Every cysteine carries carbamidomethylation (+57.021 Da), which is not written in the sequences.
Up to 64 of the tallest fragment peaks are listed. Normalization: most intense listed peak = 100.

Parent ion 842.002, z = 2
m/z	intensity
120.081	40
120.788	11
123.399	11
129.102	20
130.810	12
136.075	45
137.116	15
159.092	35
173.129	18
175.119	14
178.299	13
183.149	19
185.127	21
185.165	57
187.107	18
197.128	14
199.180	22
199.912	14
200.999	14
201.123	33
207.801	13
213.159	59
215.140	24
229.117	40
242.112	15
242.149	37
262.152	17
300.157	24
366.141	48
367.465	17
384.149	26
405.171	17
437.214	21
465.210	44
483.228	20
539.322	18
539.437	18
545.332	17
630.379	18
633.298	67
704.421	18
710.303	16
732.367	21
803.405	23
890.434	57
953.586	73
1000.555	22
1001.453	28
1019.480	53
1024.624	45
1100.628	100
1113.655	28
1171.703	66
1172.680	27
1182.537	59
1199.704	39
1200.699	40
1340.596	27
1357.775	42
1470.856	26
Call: LVLDAFALPLTNLFK(+8.01) (85%)
Modifications: a heavy SILAC label on K15; Formula: C76[13C]6H131N15[15N]2O20; Explained intensity: 27%; Backbone bonds with an ion: 6 of 14; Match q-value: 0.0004; Protein match: Exportin-2 (CSE1L, P55060); Location: 175-189; Species: Homo sapiens
Annotated peaks:
120.081	40	Imm-F
120.788	11	?
123.399	11	?
129.102	20	?
130.810	12	?
136.075	45	?
137.116	15	y1-H2O
159.092	35	?
173.129	18	?
175.119	14	?
178.299	13	?
183.149	19	?
185.127	21	?
185.165	57	a2
187.107	18	?
197.128	14	?
199.180	22	?
199.912	14	?
200.999	14	?
201.123	33	?
207.801	13	?
213.159	59	b2
215.140	24	?
229.117	40	?
242.112	15	?
242.149	37	?
262.152	17	?
300.157	24	internal LDA
366.141	48	?
367.465	17	?
384.149	26	?
405.171	17	?
437.214	21	?
465.210	44	?
483.228	20	?
539.322	18	internal PLTNL
539.437	18	?
545.332	17	?
630.379	18	y5
633.298	67	?
704.421	18	?
710.303	16	?
732.367	21	?
803.405	23	?
890.434	57	?
953.586	73	y8
1000.555	22	?
1001.453	28	?
1019.480	53	?
1024.624	45	y9
1100.628	100	?
1113.655	28	?
1171.703	66	y10
1172.680	27	?
1182.537	59	?
1199.704	39	?
1200.699	40	?
1340.596	27	?
1357.775	42	y12
1470.856	26	y13

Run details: Origin (species): Homo sapiens. Sample details: strain: PC-3; material: cells; extract: streptavidin pull-down of APEX-biotinylated proteins; silac mix: light empty-vector APEX control and heavy APEX-G3BP1. The proteins were cleaved with trypsin. Data were collected with HCD fragmentation on Orbitrap Fusion Lumos.